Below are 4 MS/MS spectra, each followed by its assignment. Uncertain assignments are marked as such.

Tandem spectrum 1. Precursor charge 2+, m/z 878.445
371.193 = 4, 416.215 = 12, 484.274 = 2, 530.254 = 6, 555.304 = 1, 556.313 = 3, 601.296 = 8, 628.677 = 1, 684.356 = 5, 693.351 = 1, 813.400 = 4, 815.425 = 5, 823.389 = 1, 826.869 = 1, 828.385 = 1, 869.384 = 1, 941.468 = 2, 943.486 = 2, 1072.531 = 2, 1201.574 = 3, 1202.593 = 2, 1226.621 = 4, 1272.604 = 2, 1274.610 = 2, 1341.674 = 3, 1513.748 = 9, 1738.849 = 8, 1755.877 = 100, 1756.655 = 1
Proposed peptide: LEQIAEEQK[+86.0368]ANPDGK (fairly high, 90%)
Fragment assignments: {"b3": 371.193, "y4": 416.215, "b4": 484.274, "y5": 530.254, "b5": 555.304, "y6": 601.296, "b6": 684.356, "y12^2": 693.351, "b7": 813.400, "y7": 815.425, "b8": 941.468, "y8": 943.486, "y9": 1072.531, "y10": 1201.574, "b10": 1226.621, "y11": 1272.604, "y13": 1513.748, "p": 1755.877}

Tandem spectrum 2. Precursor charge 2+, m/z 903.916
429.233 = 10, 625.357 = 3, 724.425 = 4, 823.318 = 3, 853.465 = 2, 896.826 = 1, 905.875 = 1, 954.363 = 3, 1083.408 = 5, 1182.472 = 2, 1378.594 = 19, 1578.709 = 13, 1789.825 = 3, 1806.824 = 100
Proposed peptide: VEK[+72.0211]PVVEMDGDEMTR (low, 40%); alternatively anything else (low, 60%)
Fragment assignments: {"b3": 429.233, "b5": 625.357, "b6": 724.425, "y7": 823.318, "b7": 853.465, "y8": 954.363, "y9": 1083.408, "y10": 1182.472, "y12": 1378.594, "y13": 1578.709, "p": 1806.824}

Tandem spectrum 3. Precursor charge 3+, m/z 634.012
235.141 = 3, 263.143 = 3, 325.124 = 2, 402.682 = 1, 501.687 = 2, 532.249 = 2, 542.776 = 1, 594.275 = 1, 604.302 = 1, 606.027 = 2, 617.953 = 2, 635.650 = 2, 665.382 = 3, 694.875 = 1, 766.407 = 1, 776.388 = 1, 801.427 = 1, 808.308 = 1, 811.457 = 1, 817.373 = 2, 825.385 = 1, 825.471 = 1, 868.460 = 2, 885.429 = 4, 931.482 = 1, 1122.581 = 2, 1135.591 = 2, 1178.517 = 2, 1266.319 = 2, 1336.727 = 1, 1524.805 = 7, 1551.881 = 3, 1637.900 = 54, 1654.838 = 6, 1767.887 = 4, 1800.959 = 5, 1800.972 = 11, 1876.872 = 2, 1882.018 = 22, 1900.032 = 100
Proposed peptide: no confident match

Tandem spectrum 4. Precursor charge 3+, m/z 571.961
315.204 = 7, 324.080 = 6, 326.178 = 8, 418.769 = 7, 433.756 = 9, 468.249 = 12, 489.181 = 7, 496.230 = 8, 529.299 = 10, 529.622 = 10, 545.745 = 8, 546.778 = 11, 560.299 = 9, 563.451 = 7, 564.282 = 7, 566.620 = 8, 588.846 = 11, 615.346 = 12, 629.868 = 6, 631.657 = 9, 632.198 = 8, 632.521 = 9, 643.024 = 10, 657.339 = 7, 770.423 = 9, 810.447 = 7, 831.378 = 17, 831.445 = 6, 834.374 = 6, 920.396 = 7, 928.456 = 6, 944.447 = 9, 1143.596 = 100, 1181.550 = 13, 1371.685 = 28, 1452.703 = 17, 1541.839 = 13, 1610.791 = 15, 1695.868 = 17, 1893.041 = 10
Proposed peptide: QK[+86.0368]TEEELLEIMHK (very low, 35%); alternatively anything else (medium, 65%)
Fragment assignments: {"a2": 315.204, "y5": 657.339, "y6": 770.423, "b6": 831.378, "y11": 1371.685}

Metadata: The sample originates from Mus musculus. Peptides were generated by digestion with trypsin. Instrument of acquisition: timsTOF Pro. Fragment peaks have been charge-reduced to 1+ wherever their charge could be determined.